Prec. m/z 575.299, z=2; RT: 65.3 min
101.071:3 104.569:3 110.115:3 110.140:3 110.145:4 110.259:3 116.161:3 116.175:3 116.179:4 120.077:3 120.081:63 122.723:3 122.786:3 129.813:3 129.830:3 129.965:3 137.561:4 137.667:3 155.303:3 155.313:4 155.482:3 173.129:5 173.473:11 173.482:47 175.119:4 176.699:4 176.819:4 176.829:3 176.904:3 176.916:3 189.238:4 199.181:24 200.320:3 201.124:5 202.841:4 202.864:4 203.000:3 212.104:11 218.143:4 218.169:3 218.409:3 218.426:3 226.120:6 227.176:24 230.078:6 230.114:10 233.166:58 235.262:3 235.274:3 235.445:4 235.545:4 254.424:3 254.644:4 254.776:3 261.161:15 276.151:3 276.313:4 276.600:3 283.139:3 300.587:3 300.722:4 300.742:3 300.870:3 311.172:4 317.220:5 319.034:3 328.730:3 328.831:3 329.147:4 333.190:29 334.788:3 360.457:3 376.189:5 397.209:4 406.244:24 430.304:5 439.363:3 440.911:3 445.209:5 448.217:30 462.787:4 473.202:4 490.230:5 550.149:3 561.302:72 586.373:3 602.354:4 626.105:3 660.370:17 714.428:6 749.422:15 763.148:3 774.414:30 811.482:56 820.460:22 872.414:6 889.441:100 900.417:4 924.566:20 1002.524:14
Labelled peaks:
175.119  y1 +R
333.190  y3 +AS
448.217  y4 +D
561.302  y5 +I
660.370  y6 +V
774.414  y7 +N
889.441  y8 +D
1002.524  y9 +L
261.161  b2 +FL
376.189  b3 +D
490.230  b4 +N
872.414  y8-NH3
473.202  b4-NH3
233.166  a2
230.078  int DN
329.147  int DNV
120.081  imm(F)
Top candidate: FLDNVIDASR, near certain, 99%
Elemental formula: C50H80N14O17
Calculated monoisotopic mass: 1148.5826 Da
Intensity explained: 47%
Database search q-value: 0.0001
Observed mass: 1148.583 Da
Probable co-eluting peptide: GATVAFGDIGLK/2 at m/z 574.82, with b3 230.114, y3 317.220, y4 430.304, y6 602.354, y7 749.422, y8 820.460

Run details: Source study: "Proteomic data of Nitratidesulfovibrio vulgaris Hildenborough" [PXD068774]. Sample: Nitratidesulfovibrio vulgaris str. Hildenborough. Experimental condition: strain: Hildenborough DSM 644; material: whole cell pellet; treatment: no sulfamethoxazole; dose: 0 µM; medium: hydrogen, acetate, sulfate; time: day 31, late stationary phase; extract: tryptic digest of crude extract. The proteins underwent trypsin digestion. How were the spectra acquired? On Orbitrap Fusion, using HCD.